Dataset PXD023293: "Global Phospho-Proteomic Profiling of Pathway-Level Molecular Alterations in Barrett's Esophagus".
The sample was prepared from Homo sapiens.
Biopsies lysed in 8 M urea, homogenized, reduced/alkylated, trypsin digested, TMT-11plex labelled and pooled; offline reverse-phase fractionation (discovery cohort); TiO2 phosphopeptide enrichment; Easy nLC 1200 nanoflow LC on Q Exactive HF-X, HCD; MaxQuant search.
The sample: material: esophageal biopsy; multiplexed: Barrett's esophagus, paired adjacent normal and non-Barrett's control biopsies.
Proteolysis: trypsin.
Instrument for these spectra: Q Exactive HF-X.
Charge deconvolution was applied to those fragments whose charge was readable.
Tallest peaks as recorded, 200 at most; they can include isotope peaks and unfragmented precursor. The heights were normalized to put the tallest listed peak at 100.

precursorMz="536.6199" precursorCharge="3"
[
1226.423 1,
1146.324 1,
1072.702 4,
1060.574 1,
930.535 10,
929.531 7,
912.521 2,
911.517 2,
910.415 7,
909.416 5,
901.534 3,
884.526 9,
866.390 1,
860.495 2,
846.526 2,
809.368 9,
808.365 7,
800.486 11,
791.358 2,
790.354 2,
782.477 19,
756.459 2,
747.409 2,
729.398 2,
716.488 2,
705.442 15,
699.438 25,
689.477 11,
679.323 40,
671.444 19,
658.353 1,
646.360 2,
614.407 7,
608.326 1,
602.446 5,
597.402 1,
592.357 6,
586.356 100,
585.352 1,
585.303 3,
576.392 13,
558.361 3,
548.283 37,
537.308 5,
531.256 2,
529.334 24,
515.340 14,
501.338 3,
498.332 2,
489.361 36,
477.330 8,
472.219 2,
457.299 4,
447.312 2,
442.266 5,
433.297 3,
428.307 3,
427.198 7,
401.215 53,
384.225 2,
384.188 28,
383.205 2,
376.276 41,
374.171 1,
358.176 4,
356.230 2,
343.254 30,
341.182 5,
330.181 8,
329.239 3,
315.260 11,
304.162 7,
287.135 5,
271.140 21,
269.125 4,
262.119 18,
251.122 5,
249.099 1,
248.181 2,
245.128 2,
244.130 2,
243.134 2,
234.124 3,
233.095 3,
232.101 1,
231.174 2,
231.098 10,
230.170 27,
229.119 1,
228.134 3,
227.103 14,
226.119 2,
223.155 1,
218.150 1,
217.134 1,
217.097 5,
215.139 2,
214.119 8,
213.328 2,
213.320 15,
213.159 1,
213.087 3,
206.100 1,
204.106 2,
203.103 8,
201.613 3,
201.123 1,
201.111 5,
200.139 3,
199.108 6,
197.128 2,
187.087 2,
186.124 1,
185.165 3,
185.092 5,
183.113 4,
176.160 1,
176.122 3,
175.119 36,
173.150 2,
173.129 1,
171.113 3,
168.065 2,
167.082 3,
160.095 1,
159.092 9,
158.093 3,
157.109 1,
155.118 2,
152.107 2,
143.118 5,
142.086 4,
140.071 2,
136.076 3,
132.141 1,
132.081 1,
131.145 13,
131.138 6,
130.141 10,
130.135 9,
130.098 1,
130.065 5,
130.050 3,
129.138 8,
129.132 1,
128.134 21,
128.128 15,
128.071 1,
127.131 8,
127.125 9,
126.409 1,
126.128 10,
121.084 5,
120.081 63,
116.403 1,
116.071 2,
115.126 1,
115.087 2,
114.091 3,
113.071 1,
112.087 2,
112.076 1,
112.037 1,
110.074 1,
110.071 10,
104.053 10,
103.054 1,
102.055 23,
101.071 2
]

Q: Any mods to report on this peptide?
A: Yes. Mods: a TMT 6/10/11-plex tag on the N-terminus.

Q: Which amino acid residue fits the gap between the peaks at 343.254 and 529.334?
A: The gap equals 186.080 and corresponds to tryptophan (W), which has a residue mass of 186.079.

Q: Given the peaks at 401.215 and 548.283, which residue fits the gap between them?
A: The residue matching the gap of 147.068 is phenylalanine (F), residue mass 147.068.

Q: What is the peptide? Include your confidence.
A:
- (+229.16)-LWGLTEMFPER (confident)

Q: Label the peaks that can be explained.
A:
- imm(E), 102.06
- imm(M), 104.05
- imm(R-NH3), 112.09
- imm(F), 120.08
- imm(F) 13C, 121.08
- tag reporter, 126.13
- tag reporter, 127.13
- tag reporter, 127.13
- tag reporter, 128.13
- tag reporter, 128.13
- tag reporter, 129.13
- tag reporter, 129.14
- tag reporter, 130.14
- tag reporter, 130.14
- tag reporter, 131.14
- tag reporter, 131.15
- tag reporter 13C, 132.14
- int(GL-CO), 143.12
- y1-H2O, 157.11
- y1-NH3, 158.09
- imm(W), 159.09
- imm(W) 13C, 160.10
- int(GL), 171.11
- y1, 175.12
- y1 13C, 176.12
- int(LT-H2O), 197.13
- int(PE-CO), 199.11
- y3++, 201.11
- y3++ 13C, 201.61
- int(TE-CO), 203.10
- int(TE-CO) 13C, 204.11
- int(TE-H2O), 213.09
- int(LT), 215.14
- int(FP-CO), 217.13
- int(PE), 227.10
- cleaved tag, 230.17
- int(TE), 231.10
- cleaved tag 13C, 231.17
- int(TE) 13C, 232.10
- int(FP), 245.13
- y2-NH3, 287.14
- y2, 304.16
- a1, 315.26
- b1, 343.25
- int(FPE), 374.17
- y3-H2O, 383.21
- y3-NH3, 384.19
- y3, 401.22
- a2, 501.34
- b2, 529.33
- y4-NH3, 531.26
- y4, 548.28
- a3, 558.36
- b3, 586.36
- a4, 671.44
- y5, 679.32
- b4, 699.44
- b5-H2O, 782.48
- y6-H2O, 790.35
- b5, 800.49
- y6, 808.37
- a6, 901.53
- y7, 909.42
- b6-H2O, 911.52
- b6, 929.53
- b7, 1060.57

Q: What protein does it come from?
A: Mitochondrial import receptor subunit TOM22 homolog (TOMM22, Q9NS69), residues 48 to 58.

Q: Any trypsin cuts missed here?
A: Missed sites: 0.